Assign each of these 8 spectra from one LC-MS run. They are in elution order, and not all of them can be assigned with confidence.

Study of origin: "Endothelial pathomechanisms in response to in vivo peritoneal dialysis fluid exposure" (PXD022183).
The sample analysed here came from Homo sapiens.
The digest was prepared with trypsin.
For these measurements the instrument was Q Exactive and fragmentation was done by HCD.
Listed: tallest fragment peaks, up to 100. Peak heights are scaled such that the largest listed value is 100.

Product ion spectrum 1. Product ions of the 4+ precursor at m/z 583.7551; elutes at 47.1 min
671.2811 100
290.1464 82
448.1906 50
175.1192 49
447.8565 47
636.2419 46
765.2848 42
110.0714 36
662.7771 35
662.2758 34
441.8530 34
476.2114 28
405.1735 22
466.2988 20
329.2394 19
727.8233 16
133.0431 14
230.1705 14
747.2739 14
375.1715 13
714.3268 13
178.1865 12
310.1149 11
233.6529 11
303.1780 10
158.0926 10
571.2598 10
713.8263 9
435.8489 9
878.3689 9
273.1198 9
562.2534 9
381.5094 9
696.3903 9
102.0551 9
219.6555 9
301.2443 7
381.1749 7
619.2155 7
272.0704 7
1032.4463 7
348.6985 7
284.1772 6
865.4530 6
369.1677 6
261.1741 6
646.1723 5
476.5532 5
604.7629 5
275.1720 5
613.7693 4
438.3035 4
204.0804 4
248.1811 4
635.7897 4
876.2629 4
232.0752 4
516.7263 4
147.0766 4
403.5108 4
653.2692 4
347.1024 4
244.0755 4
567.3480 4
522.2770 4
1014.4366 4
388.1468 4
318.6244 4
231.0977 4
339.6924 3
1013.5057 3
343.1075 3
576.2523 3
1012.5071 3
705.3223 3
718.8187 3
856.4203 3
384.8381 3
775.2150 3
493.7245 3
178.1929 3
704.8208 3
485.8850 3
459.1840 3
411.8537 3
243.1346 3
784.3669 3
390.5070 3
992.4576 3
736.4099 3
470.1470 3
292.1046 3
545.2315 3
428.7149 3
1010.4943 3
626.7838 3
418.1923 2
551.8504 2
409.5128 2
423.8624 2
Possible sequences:
1. [TMT6plex]-VHTEC[Carbamidomethyl]C[Carbamidomethyl]H[Oxidation]GDLLEC[Carbamidomethyl]ADDR (confidence 85%)
Explained intensity: 75%; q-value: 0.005; Species: Homo sapiens
Annotated peaks: 671.2811 is b9(2+), 290.1464 is y2, 448.1906 is b9(3+) M+1, 175.1192 is y1, 447.8565 is b9(3+), 636.2419 is y5, 765.2848 is y6, 110.0714 is immonium H, 662.7771 is b9-H2O(2+) M+1, 662.2758 is b9-H2O(2+), 476.2114 is y4, 405.1735 is y3, 466.2988 is b2, 329.2394 is b1, 727.8233 is b10(2+), 133.0431 is immonium C(cam), 230.1705 is intact tag, 747.2739 is y6-H2O, 310.1149 is y5-NH3(2+), 233.6529 is b2(2+), 158.0926 is y1-NH3, 878.3689 is y7, 273.1198 is y2-NH3, 696.3903 is b4, 102.0551 is immonium E, 301.2443 is a1, 619.2155 is y5-NH3, 348.6985 is b4(2+), 284.1772 is b3(2+), 604.7629 is b8-H2O(2+), 275.1720 is b3-H2O(2+), 613.7693 is b8(2+), 438.3035 is a2, 204.0804 is int. C[Carbamidomethyl]A-CO, 232.0752 is int. C[Carbamidomethyl]A, 347.1024 is int. C[Carbamidomethyl]AD, 567.3480 is b3, 388.1468 is y3-NH3, 318.6244 is y5(2+), 231.0977 is int. TE, 339.6924 is b4-H2O(2+), 576.2523 is b7-H2O(2+), 718.8187 is b10-H2O(2+), 856.4203 is b5, 459.1840 is y4-NH3, 243.1346 is int. LE, 784.3669 is b11(2+), 390.5070 is b7(3+), 545.2315 is y9-NH3(2+), 428.7149 is b5(2+), 409.5128 is b8(3+)

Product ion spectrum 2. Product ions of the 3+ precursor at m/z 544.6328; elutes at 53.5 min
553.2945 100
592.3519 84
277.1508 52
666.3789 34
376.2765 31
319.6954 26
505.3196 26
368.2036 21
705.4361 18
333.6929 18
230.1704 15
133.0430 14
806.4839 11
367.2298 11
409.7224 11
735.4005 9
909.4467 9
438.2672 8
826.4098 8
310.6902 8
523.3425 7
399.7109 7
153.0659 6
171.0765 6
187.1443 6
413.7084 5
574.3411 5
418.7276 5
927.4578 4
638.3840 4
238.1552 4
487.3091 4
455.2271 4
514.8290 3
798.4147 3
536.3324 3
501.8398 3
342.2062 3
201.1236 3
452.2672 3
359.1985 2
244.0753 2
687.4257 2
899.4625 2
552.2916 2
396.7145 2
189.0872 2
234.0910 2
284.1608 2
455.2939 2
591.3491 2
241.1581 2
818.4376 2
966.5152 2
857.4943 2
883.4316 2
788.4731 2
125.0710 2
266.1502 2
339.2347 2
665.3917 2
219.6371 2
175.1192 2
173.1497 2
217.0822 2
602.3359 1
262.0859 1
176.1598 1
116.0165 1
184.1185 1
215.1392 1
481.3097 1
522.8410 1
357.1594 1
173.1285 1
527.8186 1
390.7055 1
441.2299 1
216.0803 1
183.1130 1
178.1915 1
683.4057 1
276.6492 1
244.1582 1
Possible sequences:
1. [TMT6plex]-HADIC[Carbamidomethyl]TLSEK[TMT6plex] (confidence 99%)
Explained intensity: 75%; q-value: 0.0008; Species: Homo sapiens; Cleavage: one end was not made by the enzyme
Annotated peaks: 553.2945 is b3, 592.3519 is y3, 277.1508 is b3(2+), 666.3789 is b4, 376.2765 is y1, 505.3196 is y2, 705.4361 is y4, 333.6929 is b4(2+), 230.1704 is intact tag, 133.0430 is immonium C(cam), 806.4839 is y5, 367.2298 is b1, 909.4467 is b6-H2O, 438.2672 is b2, 826.4098 is b5, 187.1443 is int. TL-CO, 413.7084 is b5(2+), 574.3411 is y3-H2O, 927.4578 is b6, 638.3840 is a4, 487.3091 is y2-H2O, 455.2271 is b6-H2O(2+), 798.4147 is a5, 201.1236 is int. LS, 244.0753 is int. C[Carbamidomethyl]T-H2O, 687.4257 is y4-H2O, 899.4625 is a6, 189.0872 is int. SE-CO, 234.0910 is int. C[Carbamidomethyl]T-CO, 966.5152 is y6, 788.4731 is y5-H2O, 339.2347 is a1, 219.6371 is b2(2+), 217.0822 is int. SE, 262.0859 is int. C[Carbamidomethyl]T, 184.1185 is b1(2+), 215.1392 is int. TL, 173.1285 is int. LS-CO, 183.1130 is int. LS-H2O, 244.1582 is y2-H2O(2+)

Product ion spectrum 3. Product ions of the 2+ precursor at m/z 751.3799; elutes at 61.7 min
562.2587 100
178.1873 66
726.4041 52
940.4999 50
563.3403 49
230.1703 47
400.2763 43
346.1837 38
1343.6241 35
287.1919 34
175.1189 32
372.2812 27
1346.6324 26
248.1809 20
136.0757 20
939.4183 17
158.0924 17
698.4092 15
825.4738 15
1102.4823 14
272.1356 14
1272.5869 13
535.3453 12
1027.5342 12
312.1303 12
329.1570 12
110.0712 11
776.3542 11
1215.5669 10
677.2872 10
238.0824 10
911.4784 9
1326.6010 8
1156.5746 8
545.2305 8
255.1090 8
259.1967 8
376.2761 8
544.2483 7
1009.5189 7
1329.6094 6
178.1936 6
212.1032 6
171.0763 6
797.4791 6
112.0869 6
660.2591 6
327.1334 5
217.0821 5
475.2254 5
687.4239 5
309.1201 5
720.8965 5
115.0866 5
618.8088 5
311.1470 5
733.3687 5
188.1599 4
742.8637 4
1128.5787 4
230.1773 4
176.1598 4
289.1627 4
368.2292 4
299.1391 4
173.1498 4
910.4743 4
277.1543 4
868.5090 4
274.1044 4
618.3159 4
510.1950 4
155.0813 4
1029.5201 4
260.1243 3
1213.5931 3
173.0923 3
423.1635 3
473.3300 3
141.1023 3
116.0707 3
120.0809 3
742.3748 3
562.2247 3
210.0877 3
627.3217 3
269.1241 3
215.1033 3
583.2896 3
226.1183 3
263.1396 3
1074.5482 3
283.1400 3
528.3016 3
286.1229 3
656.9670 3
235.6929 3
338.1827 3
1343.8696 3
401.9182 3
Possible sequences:
1. [TMT6plex]-GLYYVDSEGNR (confidence 99%)
Explained intensity: 66%; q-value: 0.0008; Species: Homo sapiens; Cleavage: one end was not made by the enzyme
Annotated peaks: 562.2587 is y5, 726.4041 is b4, 940.4999 is b6, 563.3403 is b3, 230.1703 is intact tag, 400.2763 is b2, 346.1837 is y3, 287.1919 is b1, 175.1189 is y1, 372.2812 is a2, 136.0757 is immonium Y, 939.4183 is y8, 158.0924 is y1-NH3, 698.4092 is a4, 825.4738 is b5, 1102.4823 is y9, 272.1356 is y2-NH3, 535.3453 is a3, 1027.5342 is b7, 329.1570 is y3-NH3, 776.3542 is y7, 1215.5669 is y10, 677.2872 is y6, 1156.5746 is b8, 545.2305 is y5-NH3, 259.1967 is a1, 544.2483 is y5-H2O, 1009.5189 is b7-H2O, 797.4791 is a5, 112.0869 is immonium R-NH3, 660.2591 is y6-NH3, 327.1334 is int. YY, 217.0821 is int. SE, 475.2254 is y4, 742.8637 is parent-NH3(2+), 1128.5787 is a8, 289.1627 is y2, 299.1391 is int. YY-CO, 277.1543 is int. LY, 274.1044 is int. SEG, 1213.5931 is b9, 742.3748 is parent-H2O(2+), 215.1033 is int. VD, 263.1396 is int. YV

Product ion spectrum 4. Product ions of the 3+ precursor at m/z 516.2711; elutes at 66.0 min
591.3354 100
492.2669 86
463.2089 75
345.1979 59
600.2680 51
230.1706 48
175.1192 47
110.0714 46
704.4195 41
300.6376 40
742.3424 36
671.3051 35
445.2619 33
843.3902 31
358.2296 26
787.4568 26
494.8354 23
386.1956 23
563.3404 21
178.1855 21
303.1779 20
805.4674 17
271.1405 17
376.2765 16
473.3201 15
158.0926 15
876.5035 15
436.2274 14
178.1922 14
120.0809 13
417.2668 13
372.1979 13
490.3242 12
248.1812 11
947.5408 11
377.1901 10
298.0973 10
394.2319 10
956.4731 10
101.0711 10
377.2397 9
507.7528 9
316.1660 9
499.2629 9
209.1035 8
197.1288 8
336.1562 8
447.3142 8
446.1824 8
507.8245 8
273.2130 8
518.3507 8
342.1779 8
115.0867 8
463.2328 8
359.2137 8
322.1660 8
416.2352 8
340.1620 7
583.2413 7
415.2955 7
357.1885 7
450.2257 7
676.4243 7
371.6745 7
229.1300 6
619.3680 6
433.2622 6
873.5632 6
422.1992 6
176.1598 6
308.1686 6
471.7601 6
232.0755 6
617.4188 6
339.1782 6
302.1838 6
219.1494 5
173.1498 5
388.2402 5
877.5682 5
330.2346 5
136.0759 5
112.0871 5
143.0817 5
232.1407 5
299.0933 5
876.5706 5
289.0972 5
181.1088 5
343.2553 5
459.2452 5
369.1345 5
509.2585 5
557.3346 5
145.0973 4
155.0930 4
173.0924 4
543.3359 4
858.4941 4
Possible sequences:
1. [TMT6plex]-N[Deamidated]FVLTAAHC[Carbamidomethyl]AGR (confidence 99%)
Explained intensity: 63%; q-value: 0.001; Species: Homo sapiens
Annotated peaks: 591.3354 is b3, 492.2669 is b2, 463.2089 is y4, 345.1979 is b1, 600.2680 is y5, 230.1706 is intact tag, 175.1192 is y1, 110.0714 is immonium H, 704.4195 is b4, 300.6376 is y5(2+), 742.3424 is y7, 671.3051 is y6, 843.3902 is y8, 787.4568 is b5-H2O, 563.3404 is a3, 303.1779 is y3, 805.4674 is b5, 158.0926 is y1-NH3, 876.5035 is b6, 120.0809 is immonium F, 947.5408 is b7, 298.0973 is int. HC[Carbamidomethyl], 956.4731 is y9, 209.1035 is int. AH, 336.1562 is y6(2+), 446.1824 is y4-NH3, 115.0867 is int. AA-CO, 583.2413 is y5-NH3, 676.4243 is a4, 371.6745 is y7(2+), 422.1992 is y8(2+), 232.0755 is int. C[Carbamidomethyl]A, 112.0871 is immonium R-NH3, 143.0817 is int. AA, 232.1407 is y2, 289.0972 is int. C[Carbamidomethyl]AG, 181.1088 is int. AH-CO, 369.1345 is int. AHC[Carbamidomethyl], 145.0973 is int. TA-CO, 173.0924 is int. TA, 858.4941 is b6-H2O

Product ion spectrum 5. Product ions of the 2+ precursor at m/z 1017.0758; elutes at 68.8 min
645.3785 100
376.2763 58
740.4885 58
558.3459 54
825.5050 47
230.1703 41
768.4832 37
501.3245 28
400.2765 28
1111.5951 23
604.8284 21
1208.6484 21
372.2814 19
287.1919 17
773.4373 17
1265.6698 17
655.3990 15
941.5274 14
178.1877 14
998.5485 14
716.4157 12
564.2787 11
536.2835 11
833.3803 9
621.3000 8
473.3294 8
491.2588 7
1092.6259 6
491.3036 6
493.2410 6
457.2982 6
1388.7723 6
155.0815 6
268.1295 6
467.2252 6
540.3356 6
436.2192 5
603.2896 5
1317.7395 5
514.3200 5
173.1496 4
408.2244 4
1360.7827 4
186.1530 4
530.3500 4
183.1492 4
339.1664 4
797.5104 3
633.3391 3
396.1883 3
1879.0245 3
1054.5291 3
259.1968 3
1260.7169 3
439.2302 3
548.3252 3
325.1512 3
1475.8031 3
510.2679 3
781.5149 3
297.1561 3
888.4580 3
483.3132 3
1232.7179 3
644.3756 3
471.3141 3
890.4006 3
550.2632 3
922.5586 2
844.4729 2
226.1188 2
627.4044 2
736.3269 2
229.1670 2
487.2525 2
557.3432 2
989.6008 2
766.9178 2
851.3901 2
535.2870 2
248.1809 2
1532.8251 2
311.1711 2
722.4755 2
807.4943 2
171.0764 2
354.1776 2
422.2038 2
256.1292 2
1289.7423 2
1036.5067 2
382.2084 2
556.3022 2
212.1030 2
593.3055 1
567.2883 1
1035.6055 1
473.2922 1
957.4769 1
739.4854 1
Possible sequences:
1. [TMT6plex]-GLTGPIGPP[Oxidation]GPAGAPGDK[TMT6plex] (confidence 90%)
Explained intensity: 84%; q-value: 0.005; Species: Homo sapiens
Annotated peaks: 645.3785 is y4, 376.2763 is y1, 740.4885 is a6, 558.3459 is b4, 825.5050 is b7, 230.1703 is intact tag, 768.4832 is b6, 501.3245 is b3, 400.2765 is b2, 1111.5951 is y10, 604.8284 is y11(2+), 1208.6484 is y11, 372.2814 is a2, 287.1919 is b1, 773.4373 is y6, 1265.6698 is y12, 655.3990 is b5, 941.5274 is y8, 998.5485 is y9, 716.4157 is y5, 473.3294 is a3, 1092.6259 is b10, 491.3036 is y2, 493.2410 is int. PP[Oxidation]GPAG, 1388.7723 is b14, 155.0815 is int. GP, 268.1295 is int. GPP[Oxidation], 467.2252 is int. P[Oxidation]GPAGA, 540.3356 is b4-H2O, 436.2192 is int. PP[Oxidation]GPA, 1317.7395 is b13, 1360.7827 is a14, 530.3500 is a4, 339.1664 is int. P[Oxidation]GPA, 797.5104 is a7, 633.3391 is y12(2+), 396.1883 is int. P[Oxidation]GPAG, 259.1968 is a1, 1260.7169 is b12, 548.3252 is y3, 325.1512 is int. GPP[Oxidation]G, 1475.8031 is y14, 297.1561 is int. PAGA, 483.3132 is b3-H2O, 1232.7179 is a12, 922.5586 is b8, 844.4729 is y7, 226.1188 is int. GPA, 627.4044 is a5, 766.9178 is y15(2+), 535.2870 is int. PIGPP[Oxidation]G, 1532.8251 is y15, 807.4943 is b7-H2O, 171.0764 is int. P[Oxidation]G, 256.1292 is int. TGP, 1289.7423 is a13, 556.3022 is y10(2+), 1035.6055 is b9, 473.2922 is y2-H2O

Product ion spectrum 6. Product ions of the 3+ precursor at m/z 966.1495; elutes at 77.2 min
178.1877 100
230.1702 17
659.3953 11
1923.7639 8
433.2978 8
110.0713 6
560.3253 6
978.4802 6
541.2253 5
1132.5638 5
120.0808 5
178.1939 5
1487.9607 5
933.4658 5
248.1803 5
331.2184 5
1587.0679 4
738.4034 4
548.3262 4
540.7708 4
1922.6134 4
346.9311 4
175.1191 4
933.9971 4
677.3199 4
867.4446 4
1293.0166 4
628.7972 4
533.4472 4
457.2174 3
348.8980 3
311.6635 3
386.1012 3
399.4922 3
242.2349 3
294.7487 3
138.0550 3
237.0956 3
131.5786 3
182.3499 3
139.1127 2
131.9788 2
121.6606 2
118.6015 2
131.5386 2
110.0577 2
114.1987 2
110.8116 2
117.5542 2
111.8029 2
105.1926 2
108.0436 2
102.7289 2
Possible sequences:
1. [TMT6plex]-TQTVC[Carbamidomethyl]NFTDGALVQHQEW[Trp->Kynurenin]DGK[TMT6plex] (confidence 40%)
Annotated peaks: 230.1702 is intact tag, 659.3953 is b4, 433.2978 is y2, 110.0713 is immonium H, 560.3253 is b3, 978.4802 is y6-NH3, 1132.5638 is y7, 120.0808 is immonium F, 933.4658 is b6, 331.2184 is b1, 738.4034 is y4, 548.3262 is y3, 867.4446 is y5

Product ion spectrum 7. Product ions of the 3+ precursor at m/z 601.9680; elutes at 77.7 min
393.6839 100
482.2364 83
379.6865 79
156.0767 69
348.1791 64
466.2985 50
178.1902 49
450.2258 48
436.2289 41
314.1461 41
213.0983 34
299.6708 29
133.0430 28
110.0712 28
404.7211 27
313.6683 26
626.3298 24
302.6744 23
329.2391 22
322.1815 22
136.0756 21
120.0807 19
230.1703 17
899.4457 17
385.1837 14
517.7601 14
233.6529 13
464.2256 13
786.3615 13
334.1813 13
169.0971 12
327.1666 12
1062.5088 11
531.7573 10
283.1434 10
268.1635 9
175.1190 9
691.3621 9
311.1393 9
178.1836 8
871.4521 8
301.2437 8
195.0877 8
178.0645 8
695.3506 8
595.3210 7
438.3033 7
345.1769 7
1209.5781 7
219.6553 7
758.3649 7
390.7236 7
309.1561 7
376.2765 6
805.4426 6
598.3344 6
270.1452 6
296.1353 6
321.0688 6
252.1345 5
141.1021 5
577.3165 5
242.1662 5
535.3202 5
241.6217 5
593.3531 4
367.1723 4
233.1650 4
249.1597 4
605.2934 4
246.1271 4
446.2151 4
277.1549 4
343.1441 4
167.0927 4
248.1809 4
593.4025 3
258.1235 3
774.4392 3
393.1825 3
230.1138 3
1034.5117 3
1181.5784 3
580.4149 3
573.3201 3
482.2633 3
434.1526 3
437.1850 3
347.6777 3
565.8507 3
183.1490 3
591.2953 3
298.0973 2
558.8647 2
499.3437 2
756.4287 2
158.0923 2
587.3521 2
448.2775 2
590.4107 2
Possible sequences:
1. [TMT6plex]-VHC[Carbamidomethyl]C[Carbamidomethyl]LYFIPATGH (confidence 99%)
Explained intensity: 62%; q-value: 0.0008; Species: Homo sapiens; Cleavage: one end was not made by the enzyme
Annotated peaks: 393.6839 is b4(2+), 482.2364 is y5, 156.0767 is y1, 466.2985 is b2, 450.2258 is b5(2+), 314.1461 is y3, 213.0983 is y2, 133.0430 is immonium C(cam), 110.0712 is immonium H, 313.6683 is b3(2+), 626.3298 is b3, 329.2391 is b1, 136.0756 is immonium Y, 120.0807 is immonium F, 230.1703 is intact tag, 899.4457 is b5, 385.1837 is y4, 233.6529 is b2(2+), 464.2256 is y5-H2O, 786.3615 is b4, 169.0971 is int. PA, 327.1666 is int. PATG, 1062.5088 is b6, 531.7573 is b6(2+), 283.1434 is int. YF-CO, 311.1393 is int. YF, 871.4521 is a5, 301.2437 is a1, 195.0877 is y2-H2O, 595.3210 is y6, 438.3033 is a2, 1209.5781 is b7, 758.3649 is a4, 598.3344 is a3, 270.1452 is int. PAT, 296.1353 is y3-H2O, 321.0688 is int. C[Carbamidomethyl]C[Carbamidomethyl], 252.1345 is int. PAT-H2O, 141.1021 is int. PA-CO, 577.3165 is y6-H2O, 241.6217 is y5(2+), 367.1723 is y4-H2O, 249.1597 is int. LY-CO, 605.2934 is b7(2+), 277.1549 is int. LY, 230.1138 is int. ATG, 1034.5117 is a6, 1181.5784 is a7, 434.1526 is int. C[Carbamidomethyl]C[Carbamidomethyl]L, 437.1850 is int. C[Carbamidomethyl]LY, 298.0973 is int. HC[Carbamidomethyl]

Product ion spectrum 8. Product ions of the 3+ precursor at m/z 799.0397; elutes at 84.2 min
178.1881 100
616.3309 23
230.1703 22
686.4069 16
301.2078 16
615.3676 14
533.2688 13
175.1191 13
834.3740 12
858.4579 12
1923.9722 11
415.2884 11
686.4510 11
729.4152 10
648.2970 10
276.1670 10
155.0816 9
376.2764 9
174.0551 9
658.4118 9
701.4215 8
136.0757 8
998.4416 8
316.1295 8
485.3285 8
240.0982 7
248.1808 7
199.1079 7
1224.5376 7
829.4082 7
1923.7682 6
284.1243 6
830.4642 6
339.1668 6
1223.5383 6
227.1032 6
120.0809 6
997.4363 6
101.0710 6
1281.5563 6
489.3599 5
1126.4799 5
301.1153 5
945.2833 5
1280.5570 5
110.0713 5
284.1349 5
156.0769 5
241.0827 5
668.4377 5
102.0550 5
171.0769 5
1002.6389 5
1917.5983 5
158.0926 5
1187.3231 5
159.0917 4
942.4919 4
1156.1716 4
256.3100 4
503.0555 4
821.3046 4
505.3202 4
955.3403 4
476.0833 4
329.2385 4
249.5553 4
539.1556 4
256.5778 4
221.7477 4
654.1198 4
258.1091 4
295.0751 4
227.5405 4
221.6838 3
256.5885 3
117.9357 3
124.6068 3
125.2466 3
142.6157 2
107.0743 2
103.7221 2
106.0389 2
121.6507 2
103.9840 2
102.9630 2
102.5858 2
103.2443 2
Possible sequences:
1. [TMT6plex]-APW[Dioxidation]IEQEGPEYWDQETR (confidence 90%)
Explained intensity: 34%; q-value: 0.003; Species: Homo sapiens
Annotated peaks: 616.3309 is b3, 230.1703 is intact tag, 301.2078 is b1, 533.2688 is y4, 175.1191 is y1, 834.3740 is y6, 858.4579 is b5, 729.4152 is b4, 648.2970 is y5, 276.1670 is y2, 701.4215 is a4, 136.0757 is immonium Y, 1224.5376 is y9 M+1, 284.1243 is int. EGP, 830.4642 is a5, 1223.5383 is y9, 997.4363 is y7, 101.0710 is immonium Q, 1281.5563 is y10 M+1, 1126.4799 is y8, 1280.5570 is y10, 102.0550 is immonium E, 158.0926 is y1-NH3, 159.0917 is immonium W